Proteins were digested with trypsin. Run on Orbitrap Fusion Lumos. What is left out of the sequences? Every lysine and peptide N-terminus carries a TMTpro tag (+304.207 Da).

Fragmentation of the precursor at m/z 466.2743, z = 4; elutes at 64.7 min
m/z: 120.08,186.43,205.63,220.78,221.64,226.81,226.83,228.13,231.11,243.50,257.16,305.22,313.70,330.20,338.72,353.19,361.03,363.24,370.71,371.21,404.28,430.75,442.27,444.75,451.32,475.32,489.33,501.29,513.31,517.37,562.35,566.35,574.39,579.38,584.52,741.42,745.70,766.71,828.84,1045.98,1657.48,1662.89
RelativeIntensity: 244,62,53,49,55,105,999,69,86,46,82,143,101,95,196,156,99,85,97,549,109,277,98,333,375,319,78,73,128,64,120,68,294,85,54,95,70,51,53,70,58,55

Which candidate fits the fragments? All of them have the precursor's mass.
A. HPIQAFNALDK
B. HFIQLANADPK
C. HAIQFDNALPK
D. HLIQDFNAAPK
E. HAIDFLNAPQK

E, HAIDFLNAPQK. A count of matched b and y ions gives 4 for A, 3 for B, 6 for C, 3 for D and 12 for E.

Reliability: secure, 99%
Labelled peaks: 451.32 (y1 +K), 579.38 (y2 +Q), 338.72 (y3++ +P), 442.27 (b1 +H), 221.64 (b1++), 513.31 (b2 +A), 257.16 (b2++), 313.70 (b3++ +I), 741.42 (b4 +D), 371.21 (b4++), 444.75 (b5++ +F), 501.29 (b6++ +L), 562.35 (y2-NH3), 330.20 (y3-NH3++), 228.13 (internal LN), 120.08 (imm F), 305.22 (whole tag)